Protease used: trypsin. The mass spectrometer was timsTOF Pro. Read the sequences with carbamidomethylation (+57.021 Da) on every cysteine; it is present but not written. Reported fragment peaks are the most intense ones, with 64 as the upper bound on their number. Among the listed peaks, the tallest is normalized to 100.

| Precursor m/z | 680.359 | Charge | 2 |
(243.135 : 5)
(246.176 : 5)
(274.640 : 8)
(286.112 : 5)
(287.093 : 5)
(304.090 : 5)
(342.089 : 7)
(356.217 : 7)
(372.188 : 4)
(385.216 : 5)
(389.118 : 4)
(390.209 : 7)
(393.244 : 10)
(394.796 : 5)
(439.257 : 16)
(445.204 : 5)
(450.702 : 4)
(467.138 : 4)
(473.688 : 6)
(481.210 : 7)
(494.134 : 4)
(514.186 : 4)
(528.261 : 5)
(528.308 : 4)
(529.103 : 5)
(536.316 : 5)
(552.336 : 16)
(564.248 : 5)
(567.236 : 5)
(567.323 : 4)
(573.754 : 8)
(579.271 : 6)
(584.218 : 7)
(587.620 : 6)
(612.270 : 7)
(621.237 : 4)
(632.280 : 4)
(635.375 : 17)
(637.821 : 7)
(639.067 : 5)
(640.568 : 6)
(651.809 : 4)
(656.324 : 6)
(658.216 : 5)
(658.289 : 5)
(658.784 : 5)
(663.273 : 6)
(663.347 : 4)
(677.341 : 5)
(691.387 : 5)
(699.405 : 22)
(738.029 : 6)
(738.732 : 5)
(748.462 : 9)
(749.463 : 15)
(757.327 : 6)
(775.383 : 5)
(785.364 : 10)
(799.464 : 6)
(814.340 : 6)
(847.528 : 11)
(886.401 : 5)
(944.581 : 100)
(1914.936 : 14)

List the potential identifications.
GDNEPVIELFVK (99%)

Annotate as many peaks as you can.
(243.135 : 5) unknown
(246.176 : 5) y2
(274.640 : 8) unknown
(286.112 : 5) unknown
(287.093 : 5) b3
(304.090 : 5) unknown
(342.089 : 7) unknown
(356.217 : 7) internal-IEL
(372.188 : 4) unknown
(385.216 : 5) unknown
(389.118 : 4) unknown
(390.209 : 7) unknown
(393.244 : 10) y3
(394.796 : 5) unknown
(439.257 : 16) internal-EPVI
(445.204 : 5) unknown
(450.702 : 4) unknown
(467.138 : 4) unknown
(473.688 : 6) unknown
(481.210 : 7) unknown
(494.134 : 4) unknown
(514.186 : 4) unknown
(528.261 : 5) unknown
(528.308 : 4) y9-H2O++
(529.103 : 5) unknown
(536.316 : 5) unknown
(552.336 : 16) internal-PVIEL
(564.248 : 5) unknown
(567.236 : 5) unknown
(567.323 : 4) unknown
(573.754 : 8) unknown
(579.271 : 6) unknown
(584.218 : 7) unknown
(587.620 : 6) unknown
(612.270 : 7) b6
(621.237 : 4) unknown
(632.280 : 4) unknown
(635.375 : 17) y5
(637.821 : 7) unknown
(639.067 : 5) unknown
(640.568 : 6) unknown
(651.809 : 4) unknown
(656.324 : 6) unknown
(658.216 : 5) unknown
(658.289 : 5) unknown
(658.784 : 5) unknown
(663.273 : 6) unknown
(663.347 : 4) unknown
(677.341 : 5) unknown
(691.387 : 5) unknown
(699.405 : 22) internal-PVIELF
(738.029 : 6) unknown
(738.732 : 5) unknown
(748.462 : 9) y6
(749.463 : 15) unknown
(757.327 : 6) unknown
(775.383 : 5) unknown
(785.364 : 10) unknown
(799.464 : 6) unknown
(814.340 : 6) unknown
(847.528 : 11) y7
(886.401 : 5) unknown
(944.581 : 100) y8
(1914.936 : 14) unknown

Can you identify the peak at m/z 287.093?
That's b3 at m/z 287.093, in other words the first 3 residues (GDN), charge 1+.

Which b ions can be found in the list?
b3 and b6.

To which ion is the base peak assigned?
m/z 944.581 is labelled y8, which refers to the last 8 residues (PVIELFVK), charge 1+.